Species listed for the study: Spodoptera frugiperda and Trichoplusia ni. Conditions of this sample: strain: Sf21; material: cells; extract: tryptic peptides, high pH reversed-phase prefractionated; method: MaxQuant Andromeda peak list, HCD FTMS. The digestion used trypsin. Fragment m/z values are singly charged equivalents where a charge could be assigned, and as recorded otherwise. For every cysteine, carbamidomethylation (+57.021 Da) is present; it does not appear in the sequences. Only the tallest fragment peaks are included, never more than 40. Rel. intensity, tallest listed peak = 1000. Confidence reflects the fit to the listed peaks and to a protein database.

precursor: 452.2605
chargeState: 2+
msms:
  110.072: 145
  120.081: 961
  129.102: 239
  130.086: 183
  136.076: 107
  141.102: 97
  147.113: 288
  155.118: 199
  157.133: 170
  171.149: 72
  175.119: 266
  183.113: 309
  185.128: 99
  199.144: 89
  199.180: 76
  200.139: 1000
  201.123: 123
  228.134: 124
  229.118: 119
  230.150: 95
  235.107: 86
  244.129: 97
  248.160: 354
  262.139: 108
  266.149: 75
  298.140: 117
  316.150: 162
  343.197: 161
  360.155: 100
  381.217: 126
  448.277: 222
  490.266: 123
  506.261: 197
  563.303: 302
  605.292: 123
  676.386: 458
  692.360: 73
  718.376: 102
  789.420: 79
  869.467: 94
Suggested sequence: NLLDSLTK
Posterior probability: 99%
Competing matches: none
Chemical formula: C39H70N10O14
Theoretical neutral mass: 902.5073 Da
Mass error: -0.9 ppm
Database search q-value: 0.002
Peak annotations: 129.102 = y1-H2O, 130.086 = y1-NH3, 147.113 = y1, 200.139 = a2, 228.134 = b2, 230.150 = y2-H2O, 248.160 = y2, 298.140 = internal-LDS-H2O, 316.150 = internal-LDS, 448.277 = y4, 563.303 = y5, 676.386 = y6